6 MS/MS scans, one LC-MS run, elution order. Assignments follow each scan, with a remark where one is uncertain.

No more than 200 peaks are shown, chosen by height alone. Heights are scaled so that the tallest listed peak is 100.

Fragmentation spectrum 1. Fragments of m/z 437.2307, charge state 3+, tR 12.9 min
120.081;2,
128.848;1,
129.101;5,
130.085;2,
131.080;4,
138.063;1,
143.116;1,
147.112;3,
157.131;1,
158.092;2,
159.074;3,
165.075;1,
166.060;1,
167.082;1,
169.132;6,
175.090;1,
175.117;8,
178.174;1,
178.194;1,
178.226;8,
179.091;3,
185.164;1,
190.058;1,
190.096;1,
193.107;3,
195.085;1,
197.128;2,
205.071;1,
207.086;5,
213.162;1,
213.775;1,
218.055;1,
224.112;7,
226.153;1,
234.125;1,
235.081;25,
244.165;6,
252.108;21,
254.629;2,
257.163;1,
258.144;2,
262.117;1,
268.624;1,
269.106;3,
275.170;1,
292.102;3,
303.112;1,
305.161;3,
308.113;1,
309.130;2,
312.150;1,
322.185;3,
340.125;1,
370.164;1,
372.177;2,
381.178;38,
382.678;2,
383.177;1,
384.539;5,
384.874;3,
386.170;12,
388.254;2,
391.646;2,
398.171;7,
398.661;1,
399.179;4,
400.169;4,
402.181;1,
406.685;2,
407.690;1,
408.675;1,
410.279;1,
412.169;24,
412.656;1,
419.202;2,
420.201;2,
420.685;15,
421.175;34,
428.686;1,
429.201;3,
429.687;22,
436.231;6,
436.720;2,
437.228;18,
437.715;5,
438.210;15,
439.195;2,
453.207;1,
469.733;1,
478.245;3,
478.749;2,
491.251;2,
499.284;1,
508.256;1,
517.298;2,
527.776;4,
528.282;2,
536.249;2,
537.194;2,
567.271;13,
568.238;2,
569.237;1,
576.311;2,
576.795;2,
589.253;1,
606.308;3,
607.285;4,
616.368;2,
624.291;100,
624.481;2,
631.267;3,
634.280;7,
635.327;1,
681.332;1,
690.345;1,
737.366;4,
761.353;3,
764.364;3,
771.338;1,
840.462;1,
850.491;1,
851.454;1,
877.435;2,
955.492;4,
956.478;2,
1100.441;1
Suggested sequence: none found
Observed mass: 1308.670 Da

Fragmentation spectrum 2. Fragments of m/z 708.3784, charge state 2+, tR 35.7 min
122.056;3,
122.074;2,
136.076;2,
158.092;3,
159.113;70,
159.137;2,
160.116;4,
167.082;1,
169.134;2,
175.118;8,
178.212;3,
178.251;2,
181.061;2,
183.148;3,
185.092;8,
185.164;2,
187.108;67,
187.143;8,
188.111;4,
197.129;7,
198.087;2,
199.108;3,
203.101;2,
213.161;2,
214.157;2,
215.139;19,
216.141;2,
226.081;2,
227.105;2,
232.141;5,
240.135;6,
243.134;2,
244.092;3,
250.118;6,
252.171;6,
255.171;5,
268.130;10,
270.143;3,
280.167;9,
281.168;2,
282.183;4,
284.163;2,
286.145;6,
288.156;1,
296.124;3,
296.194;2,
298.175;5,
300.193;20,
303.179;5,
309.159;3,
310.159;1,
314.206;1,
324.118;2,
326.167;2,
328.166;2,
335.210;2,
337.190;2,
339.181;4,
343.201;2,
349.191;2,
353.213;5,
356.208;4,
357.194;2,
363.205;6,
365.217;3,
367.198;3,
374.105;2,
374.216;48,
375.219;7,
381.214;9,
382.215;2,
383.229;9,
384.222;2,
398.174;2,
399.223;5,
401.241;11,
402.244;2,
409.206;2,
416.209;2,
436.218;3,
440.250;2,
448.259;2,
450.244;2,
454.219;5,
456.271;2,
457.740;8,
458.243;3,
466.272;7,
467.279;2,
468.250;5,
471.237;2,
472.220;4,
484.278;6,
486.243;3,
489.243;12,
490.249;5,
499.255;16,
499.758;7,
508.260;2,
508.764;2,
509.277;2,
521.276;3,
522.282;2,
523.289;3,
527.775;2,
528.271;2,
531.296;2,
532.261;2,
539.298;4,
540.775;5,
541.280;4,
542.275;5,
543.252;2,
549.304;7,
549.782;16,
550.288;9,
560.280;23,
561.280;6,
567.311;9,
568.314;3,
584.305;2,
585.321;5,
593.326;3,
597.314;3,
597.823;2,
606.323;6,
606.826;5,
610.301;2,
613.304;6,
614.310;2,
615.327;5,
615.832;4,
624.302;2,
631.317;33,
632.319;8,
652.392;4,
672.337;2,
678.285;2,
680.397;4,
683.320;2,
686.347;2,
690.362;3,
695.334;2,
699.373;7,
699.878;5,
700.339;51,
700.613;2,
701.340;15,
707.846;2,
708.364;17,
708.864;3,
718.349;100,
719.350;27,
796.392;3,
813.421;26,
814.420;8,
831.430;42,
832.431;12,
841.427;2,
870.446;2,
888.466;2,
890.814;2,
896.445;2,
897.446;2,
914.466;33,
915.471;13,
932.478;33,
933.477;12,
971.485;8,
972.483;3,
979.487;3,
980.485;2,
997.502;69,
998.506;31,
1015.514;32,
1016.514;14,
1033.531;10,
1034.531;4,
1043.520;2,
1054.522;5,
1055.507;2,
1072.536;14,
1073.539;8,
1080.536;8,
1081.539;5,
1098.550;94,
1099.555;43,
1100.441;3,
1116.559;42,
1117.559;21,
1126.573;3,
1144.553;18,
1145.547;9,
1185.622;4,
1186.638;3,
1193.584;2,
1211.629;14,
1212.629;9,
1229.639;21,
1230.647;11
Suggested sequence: SVITT[Dehydrated]TISAADAAGR
Posterior probability: 0.60
Lower-ranked matches: SVITTT[Dehydrated]ISAADAAGR (0.15); SVIT[Dehydrated]TTISAADAAGR (0.10)
Observed mass: 1414.742 Da
Peak assignments (best match):
158.09	y1-NH3
159.11	a2
160.12	a2 M+1
167.08	internal-TT[Dehydrated]-H2O
175.12	y1
185.09	internal-TT[Dehydrated]
185.16	internal-VI-CO
187.11	b2
187.14	internal-IT-CO
188.11	b2 M+1
197.13	internal-IT-H2O
213.16	internal-VI
215.14	internal-IT
216.14	internal-IT M+1
232.14	y2
280.17	internal-ITT[Dehydrated]-H2O
281.17	internal-ITT[Dehydrated]-H2O M+1
282.18	b3-H2O
298.18	internal-ITT[Dehydrated]
300.19	b3
303.18	y3
314.21	internal-VIT
343.20	internal-ISAA
357.19	y4-NH3
374.22	y4
375.22	y4 M+1
383.23	b4-H2O
399.22	internal-ITT[Dehydrated]T
401.24	b4
402.24	b4 M+1
457.74	y10-H2O++
458.24	y10-H2O++ M+1
466.27	b5-H2O
467.28	b5-H2O M+1
471.24	y5-H2O
472.22	y5-NH3
484.28	b5
489.24	y5
490.25	y5 M+1
499.26	y11-H2O++
499.76	y11-H2O++ M+1
508.26	y11++
508.76	y11++ M+1
542.28	y6-H2O
543.25	y6-NH3
549.78	y12-H2O++
550.29	y12-H2O++ M+1
560.28	y6
561.28	y6 M+1
567.31	b6-H2O
568.31	b6-H2O M+1
585.32	b6
606.32	y13-H2O++
606.83	y13-H2O++ M+1
613.30	y7-H2O
614.31	y7-H2O M+1
615.33	y13++
615.83	y13++ M+1
631.32	y7
632.32	y7 M+1
680.40	b7-H2O
699.37	precursor-H2O++
699.88	precursor-H2O++ M+1
700.34	y8-H2O
701.34	y8-H2O M+1
718.35	y8
719.35	y8 M+1
813.42	y9-H2O
814.42	y9-H2O M+1
831.43	y9
832.43	y9 M+1
914.47	y10-H2O
915.47	y10-H2O M+1
932.48	y10
933.48	y10 M+1
997.50	y11-H2O
998.51	y11-H2O M+1
1015.51	y11
1016.51	y11 M+1
1098.55	y12-H2O
1099.56	y12-H2O M+1
1116.56	y12
1117.56	y12 M+1
1211.63	y13-H2O
1212.63	y13-H2O M+1
1229.64	y13
1230.65	y13 M+1

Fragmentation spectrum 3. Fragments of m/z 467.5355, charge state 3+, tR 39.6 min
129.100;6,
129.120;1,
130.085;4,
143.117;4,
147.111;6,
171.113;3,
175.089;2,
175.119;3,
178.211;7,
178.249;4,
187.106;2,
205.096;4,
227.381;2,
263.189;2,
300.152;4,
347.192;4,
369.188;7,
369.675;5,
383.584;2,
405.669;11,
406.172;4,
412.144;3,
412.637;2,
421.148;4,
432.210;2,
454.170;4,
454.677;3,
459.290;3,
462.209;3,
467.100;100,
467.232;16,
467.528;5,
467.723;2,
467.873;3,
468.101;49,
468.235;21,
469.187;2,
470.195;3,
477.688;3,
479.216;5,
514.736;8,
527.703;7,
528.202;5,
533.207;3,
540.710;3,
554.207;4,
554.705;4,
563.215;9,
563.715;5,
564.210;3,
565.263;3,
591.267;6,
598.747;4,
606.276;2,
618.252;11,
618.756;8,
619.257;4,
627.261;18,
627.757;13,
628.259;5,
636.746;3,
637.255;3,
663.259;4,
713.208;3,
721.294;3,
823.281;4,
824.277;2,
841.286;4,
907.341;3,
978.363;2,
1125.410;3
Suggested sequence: FGIEIPDEDAEK and a calcium ion in place of two protons (+37.947 Da), position not fixed by the fragments
Posterior probability: 0.90
Lower-ranked matches: none
Observed mass: 1399.585 Da
Peak assignments:
129.10	y1-H2O
130.09	y1-NH3
147.11	y1
205.10	b2
300.15	internal-GIE
347.19	y3
412.14	y7-H2O++
412.64	y7-NH3++
421.15	y7++
477.69	y8++
533.21	y9-H2O++
591.27	y5
598.75	y10++
618.25	y11-H2O++
618.76	y11-H2O++ M+1
619.26	y11-H2O++ M+2
627.26	y11++
823.28	y7-H2O
824.28	y7-H2O M+1
841.29	y7

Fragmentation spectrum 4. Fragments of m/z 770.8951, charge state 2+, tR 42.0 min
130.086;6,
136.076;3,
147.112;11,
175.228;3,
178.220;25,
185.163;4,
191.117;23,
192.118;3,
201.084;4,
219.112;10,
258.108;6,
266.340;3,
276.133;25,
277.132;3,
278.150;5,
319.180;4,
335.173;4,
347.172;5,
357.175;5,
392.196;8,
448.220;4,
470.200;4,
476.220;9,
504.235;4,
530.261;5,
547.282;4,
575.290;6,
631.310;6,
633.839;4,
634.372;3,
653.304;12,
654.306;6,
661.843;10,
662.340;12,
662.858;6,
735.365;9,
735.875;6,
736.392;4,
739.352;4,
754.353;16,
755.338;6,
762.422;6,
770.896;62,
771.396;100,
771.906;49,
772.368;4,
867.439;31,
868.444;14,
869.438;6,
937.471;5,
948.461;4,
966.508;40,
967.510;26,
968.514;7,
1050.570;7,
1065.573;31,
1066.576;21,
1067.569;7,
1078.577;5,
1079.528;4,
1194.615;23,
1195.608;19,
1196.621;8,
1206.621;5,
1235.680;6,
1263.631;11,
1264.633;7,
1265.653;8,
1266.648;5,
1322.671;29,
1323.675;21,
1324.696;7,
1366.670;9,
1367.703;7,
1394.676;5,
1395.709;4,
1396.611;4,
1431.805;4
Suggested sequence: no reliable match
Observed mass: 1539.776 Da

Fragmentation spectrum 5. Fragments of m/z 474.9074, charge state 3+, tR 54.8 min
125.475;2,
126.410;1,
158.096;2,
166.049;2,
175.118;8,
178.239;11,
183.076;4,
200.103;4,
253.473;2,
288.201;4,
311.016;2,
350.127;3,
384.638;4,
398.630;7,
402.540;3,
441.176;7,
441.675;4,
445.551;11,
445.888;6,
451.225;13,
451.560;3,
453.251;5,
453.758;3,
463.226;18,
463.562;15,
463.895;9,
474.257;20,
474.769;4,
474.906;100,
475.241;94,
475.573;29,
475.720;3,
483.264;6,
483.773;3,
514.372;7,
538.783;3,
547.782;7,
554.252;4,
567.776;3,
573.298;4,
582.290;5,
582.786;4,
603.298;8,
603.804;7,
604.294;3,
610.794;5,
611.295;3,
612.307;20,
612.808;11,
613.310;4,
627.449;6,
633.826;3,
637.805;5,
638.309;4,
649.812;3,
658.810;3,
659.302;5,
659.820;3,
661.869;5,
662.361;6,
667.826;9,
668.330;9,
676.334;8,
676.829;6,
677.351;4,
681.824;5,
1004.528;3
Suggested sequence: AQEEWNILILR, carrying a calcium ion in place of two protons (+37.947 Da) at an undetermined site
Posterior probability: 0.90
Lower-ranked matches: none
Observed mass: 1421.700 Da
Peak assignments:
175.12	y1
183.08	b2-NH3
200.10	b2
288.20	y2
451.23	y10+++
451.56	y10+++ M+1
474.91	precursor+++
475.24	precursor+++ M+1
475.57	precursor+++ M+2
514.37	y4
538.78	y8-H2O++
547.78	y8++
603.30	y9-H2O++
603.80	y9-H2O++ M+1
612.31	y9++
612.81	y9++ M+1
613.31	y9++ M+2
627.45	y5
667.83	y10-NH3++
668.33	y10-NH3++ M+1
676.33	y10++

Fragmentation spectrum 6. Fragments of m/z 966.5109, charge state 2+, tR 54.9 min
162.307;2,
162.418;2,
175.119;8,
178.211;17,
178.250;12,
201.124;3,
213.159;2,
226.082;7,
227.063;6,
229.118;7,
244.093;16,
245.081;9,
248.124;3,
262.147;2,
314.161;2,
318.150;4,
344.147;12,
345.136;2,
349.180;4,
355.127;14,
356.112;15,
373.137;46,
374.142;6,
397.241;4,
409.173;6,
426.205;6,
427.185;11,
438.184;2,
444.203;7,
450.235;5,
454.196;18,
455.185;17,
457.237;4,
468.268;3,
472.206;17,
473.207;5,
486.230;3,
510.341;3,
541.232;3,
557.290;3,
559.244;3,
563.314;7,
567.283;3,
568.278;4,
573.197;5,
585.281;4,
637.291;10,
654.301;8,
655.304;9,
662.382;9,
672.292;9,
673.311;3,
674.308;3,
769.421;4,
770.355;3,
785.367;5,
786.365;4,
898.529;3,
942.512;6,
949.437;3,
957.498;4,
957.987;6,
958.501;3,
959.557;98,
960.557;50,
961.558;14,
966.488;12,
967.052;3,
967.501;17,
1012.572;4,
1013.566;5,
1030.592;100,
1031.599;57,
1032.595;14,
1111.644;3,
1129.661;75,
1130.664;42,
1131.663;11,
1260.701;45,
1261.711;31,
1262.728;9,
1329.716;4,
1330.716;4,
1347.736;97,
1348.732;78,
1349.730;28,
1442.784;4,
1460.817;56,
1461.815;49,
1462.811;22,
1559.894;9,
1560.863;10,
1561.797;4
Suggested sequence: unidentified
Observed mass: 1931.007 Da

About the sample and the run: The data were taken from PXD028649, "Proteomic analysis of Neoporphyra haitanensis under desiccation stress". Taxon: Pyropia haitanensis. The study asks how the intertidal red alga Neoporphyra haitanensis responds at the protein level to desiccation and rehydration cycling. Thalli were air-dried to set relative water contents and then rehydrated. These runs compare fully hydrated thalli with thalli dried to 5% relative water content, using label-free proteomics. Conditions of this sample: material: thalli; treatment: desiccation to 5% relative water content. Protease: trypsin. Peptides were fragmented with HCD and the spectra were recorded on Orbitrap Fusion Lumos.